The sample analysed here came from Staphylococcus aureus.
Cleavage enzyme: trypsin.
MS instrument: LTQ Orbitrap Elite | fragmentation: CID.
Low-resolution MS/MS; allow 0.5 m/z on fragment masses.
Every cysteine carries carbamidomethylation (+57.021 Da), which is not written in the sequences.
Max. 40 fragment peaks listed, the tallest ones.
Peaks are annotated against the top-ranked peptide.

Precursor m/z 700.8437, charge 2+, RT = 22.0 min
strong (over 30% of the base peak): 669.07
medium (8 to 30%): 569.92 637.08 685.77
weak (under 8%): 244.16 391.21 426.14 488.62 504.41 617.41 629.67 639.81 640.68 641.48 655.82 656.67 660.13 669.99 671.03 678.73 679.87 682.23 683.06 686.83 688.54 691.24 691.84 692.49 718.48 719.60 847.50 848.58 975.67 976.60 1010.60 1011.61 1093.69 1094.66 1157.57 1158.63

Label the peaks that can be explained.
244.16 = y2 +PK, 391.21 = y3 +M[Oxidation], 504.41 = y4 +L, 617.41 = y5 +L, 718.48 = y6 +T, 847.50 = y7 +E, 975.67 = y8 +K, 569.92 = y9²⁺ +Y, 426.14 = b3 +M[Oxidation]DY, 1010.60 = b8, 1157.57 = b9 +M[Oxidation], 691.84 = precursor-H2O²⁺, 719.60 = y6 iso1, 848.58 = y7 iso1, 976.60 = y8 iso1, 1011.61 = b8 iso1, 1158.63 = b9 iso1

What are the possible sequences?
M[Oxidation]DYKETLLM[Oxidation]PK 99%

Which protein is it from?
Isoleucine--tRNA ligase (ileS, P41972), residues 1 to 11; number of other genes with the same peptide: 1.

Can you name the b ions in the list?
b3, b8 and b9.